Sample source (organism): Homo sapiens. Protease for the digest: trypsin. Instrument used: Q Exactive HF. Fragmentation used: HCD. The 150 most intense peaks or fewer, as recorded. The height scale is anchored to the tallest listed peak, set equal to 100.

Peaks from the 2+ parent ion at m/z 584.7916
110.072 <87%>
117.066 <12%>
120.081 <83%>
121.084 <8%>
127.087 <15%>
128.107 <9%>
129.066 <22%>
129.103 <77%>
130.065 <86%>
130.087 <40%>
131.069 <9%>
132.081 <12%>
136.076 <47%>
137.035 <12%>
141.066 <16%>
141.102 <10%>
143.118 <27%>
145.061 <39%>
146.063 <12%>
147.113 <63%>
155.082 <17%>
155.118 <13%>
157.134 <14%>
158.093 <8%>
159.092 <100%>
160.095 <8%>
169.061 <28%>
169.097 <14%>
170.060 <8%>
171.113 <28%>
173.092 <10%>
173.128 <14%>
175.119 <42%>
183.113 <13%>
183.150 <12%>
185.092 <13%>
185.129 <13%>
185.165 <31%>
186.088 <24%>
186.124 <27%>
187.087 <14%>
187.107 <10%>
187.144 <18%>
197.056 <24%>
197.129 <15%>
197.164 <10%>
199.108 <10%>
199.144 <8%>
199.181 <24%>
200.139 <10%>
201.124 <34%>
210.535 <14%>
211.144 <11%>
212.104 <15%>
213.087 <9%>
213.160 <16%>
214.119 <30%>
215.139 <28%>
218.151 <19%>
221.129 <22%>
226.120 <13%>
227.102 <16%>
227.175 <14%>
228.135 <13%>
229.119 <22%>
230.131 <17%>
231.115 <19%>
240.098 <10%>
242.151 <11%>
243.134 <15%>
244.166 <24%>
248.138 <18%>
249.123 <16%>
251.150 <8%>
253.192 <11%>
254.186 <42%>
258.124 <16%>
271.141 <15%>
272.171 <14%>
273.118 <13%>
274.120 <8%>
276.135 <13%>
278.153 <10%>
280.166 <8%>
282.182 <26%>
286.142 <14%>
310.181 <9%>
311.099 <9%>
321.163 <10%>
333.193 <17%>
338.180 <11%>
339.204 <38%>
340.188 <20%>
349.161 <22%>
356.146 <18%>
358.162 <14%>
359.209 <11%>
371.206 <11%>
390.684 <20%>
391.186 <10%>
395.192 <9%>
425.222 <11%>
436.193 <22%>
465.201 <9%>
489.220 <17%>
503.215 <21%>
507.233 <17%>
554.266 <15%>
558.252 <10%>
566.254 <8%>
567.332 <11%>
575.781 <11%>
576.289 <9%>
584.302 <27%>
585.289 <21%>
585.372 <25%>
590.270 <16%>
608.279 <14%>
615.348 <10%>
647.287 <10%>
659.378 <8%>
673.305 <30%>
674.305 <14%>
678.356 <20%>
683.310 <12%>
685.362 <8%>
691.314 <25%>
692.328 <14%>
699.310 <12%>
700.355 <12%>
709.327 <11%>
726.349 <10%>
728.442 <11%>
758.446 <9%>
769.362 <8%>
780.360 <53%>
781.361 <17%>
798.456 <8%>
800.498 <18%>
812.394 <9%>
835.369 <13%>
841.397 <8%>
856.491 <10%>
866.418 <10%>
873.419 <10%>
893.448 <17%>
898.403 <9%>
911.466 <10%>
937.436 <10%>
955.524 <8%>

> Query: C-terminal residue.
Lysine, K.

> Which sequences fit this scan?
QFLPEEFMK (confident)

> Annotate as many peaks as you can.
| m/z | ion |
|---|---|
| 120.081 | immonium F |
| 121.084 | immonium F 13C |
| 129.103 | y1-18 |
| 130.087 | y1-17 |
| 147.113 | y1 |
| 248.138 | a2 |
| 258.124 | b2-18 |
| 276.135 | b2 |
| 278.153 | y2 |
| 371.206 | b3-18 |
| 390.684 | y6^2+ |
| 391.186 | y6^2+ 13C |
| 425.222 | y3 |
| 554.266 | y4 |
| 575.781 | parent-18^2+ |
| 683.310 | y5 |
| 726.349 | b6-18 |
| 780.360 | y6 |
| 781.361 | y6 13C |
| 873.419 | b7-18 |
| 893.448 | y7 |

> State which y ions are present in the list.
y1, y2, y3, y4, y5, y6 and y7.

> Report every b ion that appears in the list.
b2.

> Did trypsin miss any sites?
None were missed.